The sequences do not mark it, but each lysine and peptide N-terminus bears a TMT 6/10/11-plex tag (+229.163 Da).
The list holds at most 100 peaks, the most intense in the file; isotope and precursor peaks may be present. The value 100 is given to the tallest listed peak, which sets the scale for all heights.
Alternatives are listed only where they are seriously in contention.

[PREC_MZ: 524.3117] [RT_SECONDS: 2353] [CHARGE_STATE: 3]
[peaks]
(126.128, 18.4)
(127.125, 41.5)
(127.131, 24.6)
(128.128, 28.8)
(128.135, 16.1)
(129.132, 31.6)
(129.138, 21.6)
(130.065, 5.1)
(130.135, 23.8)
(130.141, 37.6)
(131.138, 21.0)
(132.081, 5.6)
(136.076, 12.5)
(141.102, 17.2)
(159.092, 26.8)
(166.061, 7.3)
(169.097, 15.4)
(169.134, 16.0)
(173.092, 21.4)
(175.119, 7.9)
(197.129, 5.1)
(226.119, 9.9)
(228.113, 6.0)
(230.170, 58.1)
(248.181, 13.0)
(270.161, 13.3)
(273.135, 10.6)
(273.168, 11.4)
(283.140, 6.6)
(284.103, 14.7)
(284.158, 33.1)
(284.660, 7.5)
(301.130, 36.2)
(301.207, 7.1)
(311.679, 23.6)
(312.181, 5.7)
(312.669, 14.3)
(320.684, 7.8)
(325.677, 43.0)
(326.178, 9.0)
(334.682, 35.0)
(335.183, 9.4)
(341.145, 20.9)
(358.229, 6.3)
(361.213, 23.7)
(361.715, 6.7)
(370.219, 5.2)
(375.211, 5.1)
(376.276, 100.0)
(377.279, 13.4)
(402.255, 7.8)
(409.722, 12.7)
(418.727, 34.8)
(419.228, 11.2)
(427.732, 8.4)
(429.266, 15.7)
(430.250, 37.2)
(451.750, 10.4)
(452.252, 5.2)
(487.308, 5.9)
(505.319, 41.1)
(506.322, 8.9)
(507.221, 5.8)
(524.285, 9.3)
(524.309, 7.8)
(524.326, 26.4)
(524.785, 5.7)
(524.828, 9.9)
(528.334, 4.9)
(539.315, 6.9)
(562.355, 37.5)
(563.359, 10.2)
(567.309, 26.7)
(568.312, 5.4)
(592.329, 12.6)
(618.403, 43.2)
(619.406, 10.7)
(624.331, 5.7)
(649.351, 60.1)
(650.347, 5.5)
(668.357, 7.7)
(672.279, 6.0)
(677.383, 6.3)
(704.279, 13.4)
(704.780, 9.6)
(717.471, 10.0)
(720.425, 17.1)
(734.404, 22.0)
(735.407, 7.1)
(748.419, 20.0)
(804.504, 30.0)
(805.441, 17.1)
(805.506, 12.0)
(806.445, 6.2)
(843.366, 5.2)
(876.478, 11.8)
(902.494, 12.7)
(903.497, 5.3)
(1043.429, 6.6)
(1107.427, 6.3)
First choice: AEHTVSVLEK (0.99)
Modified residues: only the fixed ones | Elemental formula: C64[13C]8H121N15[15N]2O21 | Monoisotopic mass: 1569.9132 Da | Mass error: +0.0 ppm | Share of listed intensity explained: 53% | Bonds covered: 9 of 9 | Order taken from the database: none
Fragment annotation: 126.13 [tag reporter]; 127.13 [tag reporter]; 127.13 [tag reporter]; 128.13 [tag reporter]; 128.14 [tag reporter]; 129.13 [tag reporter]; 129.14 [tag reporter]; 130.14 [tag reporter]; 130.14 [tag reporter]; 131.14 [tag reporter]; 230.17 [intact tag]; 284.16 [b3²⁺]; 284.66 [b3²⁺ isotope]; 301.21 [b1]; 325.68 [b4-H2O²⁺]; 326.18 [b4-H2O²⁺ isotope]; 334.68 [b4²⁺]; 335.18 [b4²⁺ isotope]; 375.21 [b5-H2O²⁺]; 376.28 [y1]; 377.28 [y1 isotope]; 402.26 [a2]; 418.73 [b6-H2O²⁺]; 419.23 [b6-H2O²⁺ isotope]; 427.73 [b6²⁺]; 430.25 [b2]; 487.31 [y2-H2O]; 505.32 [y2]; 506.32 [y2 isotope]; 524.31 [precursor³⁺]; 539.32 [a3]; 567.31 [b3]; 568.31 [b3 isotope]; 618.40 [y3]; 619.41 [y3 isotope]; 668.36 [b4]; 717.47 [y4]; 804.50 [y5]; 805.51 [y5 isotope]

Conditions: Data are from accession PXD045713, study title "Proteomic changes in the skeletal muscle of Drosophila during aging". Organism of origin: Drosophila melanogaster. Recorded for this sample: run type: fraction series; strain: w1118; material: thorax (skeletal muscle), male; mixed conditions: age 1 week and 8 weeks; fraction: 14. Protease for the digest: trypsin. Acquisition details: instrument Orbitrap Fusion, fragmentation HCD.